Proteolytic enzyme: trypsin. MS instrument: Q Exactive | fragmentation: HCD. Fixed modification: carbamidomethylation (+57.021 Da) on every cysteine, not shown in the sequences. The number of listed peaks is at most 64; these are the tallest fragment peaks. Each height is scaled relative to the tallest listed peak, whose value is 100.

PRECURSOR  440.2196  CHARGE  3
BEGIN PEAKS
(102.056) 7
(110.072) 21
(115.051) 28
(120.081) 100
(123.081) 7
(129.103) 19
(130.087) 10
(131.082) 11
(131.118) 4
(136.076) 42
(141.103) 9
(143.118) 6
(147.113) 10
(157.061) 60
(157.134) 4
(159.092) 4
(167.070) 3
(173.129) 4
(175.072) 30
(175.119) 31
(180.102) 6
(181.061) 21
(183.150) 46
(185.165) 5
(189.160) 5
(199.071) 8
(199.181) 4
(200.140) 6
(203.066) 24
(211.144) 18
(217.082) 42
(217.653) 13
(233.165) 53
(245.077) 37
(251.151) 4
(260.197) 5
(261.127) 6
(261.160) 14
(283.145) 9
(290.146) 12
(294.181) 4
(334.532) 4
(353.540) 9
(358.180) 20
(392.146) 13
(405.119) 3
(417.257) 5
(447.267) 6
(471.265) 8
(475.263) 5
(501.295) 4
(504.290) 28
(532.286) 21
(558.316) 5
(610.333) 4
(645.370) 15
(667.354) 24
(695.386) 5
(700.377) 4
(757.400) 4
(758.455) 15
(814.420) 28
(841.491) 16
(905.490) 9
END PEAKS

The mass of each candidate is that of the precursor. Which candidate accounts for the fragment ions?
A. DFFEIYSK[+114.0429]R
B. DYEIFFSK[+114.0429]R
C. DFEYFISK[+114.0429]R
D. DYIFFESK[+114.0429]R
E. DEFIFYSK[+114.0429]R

E, namely DEFIFYSK[+114.0429]R. Matching the b and y ions to the spectrum gives 4 for A, 3 for B, 4 for C, 3 for D and 7 for E.

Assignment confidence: 99%
Identified fragments:
- 102.056: E immonium
- 120.081: F immonium
- 136.076: Y immonium
- 175.119: y1
- 217.082: a2
- 245.077: b2
- 392.146: b3
- 417.257: y2
- 504.290: y3
- 667.354: y4
- 814.420: y5